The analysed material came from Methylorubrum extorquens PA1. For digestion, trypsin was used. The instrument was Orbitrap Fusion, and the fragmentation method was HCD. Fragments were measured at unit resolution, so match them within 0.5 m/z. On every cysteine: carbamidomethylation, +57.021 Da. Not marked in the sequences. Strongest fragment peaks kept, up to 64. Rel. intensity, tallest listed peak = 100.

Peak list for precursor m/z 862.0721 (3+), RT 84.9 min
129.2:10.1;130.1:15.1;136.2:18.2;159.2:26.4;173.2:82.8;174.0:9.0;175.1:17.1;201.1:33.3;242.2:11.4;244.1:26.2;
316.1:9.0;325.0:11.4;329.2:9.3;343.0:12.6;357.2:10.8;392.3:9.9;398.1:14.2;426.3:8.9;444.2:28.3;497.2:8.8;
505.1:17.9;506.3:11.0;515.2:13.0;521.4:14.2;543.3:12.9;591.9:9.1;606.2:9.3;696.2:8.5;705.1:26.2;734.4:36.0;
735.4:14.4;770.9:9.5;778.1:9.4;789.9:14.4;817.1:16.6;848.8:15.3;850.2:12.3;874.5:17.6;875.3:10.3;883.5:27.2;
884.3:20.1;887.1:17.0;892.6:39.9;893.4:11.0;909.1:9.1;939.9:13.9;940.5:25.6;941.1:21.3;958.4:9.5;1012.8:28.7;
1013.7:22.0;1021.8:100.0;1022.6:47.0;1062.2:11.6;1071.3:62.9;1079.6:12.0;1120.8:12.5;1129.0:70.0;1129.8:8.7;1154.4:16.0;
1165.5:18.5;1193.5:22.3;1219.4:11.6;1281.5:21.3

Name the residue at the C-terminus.
R, arginine.

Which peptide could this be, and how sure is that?
#1 SLQDVYLDELKDSWSANDQMAR	almost certain, 99%

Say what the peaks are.
y17^2+ = 1021.8, a2 = 173.2, y18^2+ = 1071.3, y8 = 892.6, y6 = 734.4, b2 = 201.1, b4 = 444.2, y15^2+ = 883.5, immonium W = 159.2, y12^2+ = 705.1, y10 = 1165.5, immonium Y = 136.2, y15-H2O^2+ or y8-H2O = 874.5, y1 = 175.1, y14-H2O^2+ = 817.1, y6 M+1 = 735.4, y16^2+ = 939.9, b5 = 543.3, y8 M+1 = 893.4, b3 = 329.2

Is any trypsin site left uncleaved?
The enzyme failed to cut after K11, giving a count of 1.